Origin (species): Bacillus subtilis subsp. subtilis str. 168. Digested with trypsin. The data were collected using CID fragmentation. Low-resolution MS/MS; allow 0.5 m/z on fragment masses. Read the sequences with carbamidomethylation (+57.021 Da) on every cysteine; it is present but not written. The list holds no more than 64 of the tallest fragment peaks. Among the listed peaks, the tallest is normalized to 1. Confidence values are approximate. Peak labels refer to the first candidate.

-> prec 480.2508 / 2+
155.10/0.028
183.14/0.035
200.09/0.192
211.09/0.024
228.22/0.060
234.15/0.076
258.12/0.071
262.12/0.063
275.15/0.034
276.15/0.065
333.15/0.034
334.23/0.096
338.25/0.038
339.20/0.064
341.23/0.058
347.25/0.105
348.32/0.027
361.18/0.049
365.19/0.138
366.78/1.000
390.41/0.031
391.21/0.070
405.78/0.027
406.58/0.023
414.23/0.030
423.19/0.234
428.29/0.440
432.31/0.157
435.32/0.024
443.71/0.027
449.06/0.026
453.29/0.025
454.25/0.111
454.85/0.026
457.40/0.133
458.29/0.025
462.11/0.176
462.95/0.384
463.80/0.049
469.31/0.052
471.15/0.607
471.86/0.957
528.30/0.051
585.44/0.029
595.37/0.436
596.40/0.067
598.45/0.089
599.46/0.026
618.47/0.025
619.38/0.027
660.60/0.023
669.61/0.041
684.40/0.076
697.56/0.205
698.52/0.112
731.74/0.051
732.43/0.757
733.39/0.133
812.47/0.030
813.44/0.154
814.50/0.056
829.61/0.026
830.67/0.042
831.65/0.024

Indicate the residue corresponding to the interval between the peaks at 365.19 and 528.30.
Gap: 163.11 | Match: tyrosine (Y) | Residue mass: 163.06

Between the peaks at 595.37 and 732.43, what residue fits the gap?
Subtraction gives 137.06, which matches the residue mass of histidine (H) (137.06).

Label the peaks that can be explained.
a(2) = 200.09, b(2)-17 = 211.09, b(2) = 228.22, y(2) = 276.15, b(3)-18 = 347.25, b(3) = 365.19, y(6)^2 = 366.78, y(7)^2 = 423.19, y(4) = 432.31, p-18^2 = 471.15, b(4) = 528.30, b(5) = 585.44, y(5) = 595.37, y(5) isotope = 596.40, b(6) = 684.40, y(6) = 732.43, y(6) isotope = 733.39, b(7) = 813.44, b(7) isotope = 814.50

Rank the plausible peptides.
NLHYGVEK
ID confidence: 99%
Competing matches: none

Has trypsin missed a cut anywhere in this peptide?
No, none.

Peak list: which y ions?
y2, y4, y5, y6 and y7.

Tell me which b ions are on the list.
b2, b3, b4, b5, b6 and b7.

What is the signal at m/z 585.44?
The peak at m/z 585.44 is b(5): the first 5 residues (NLHYG), charge 1+.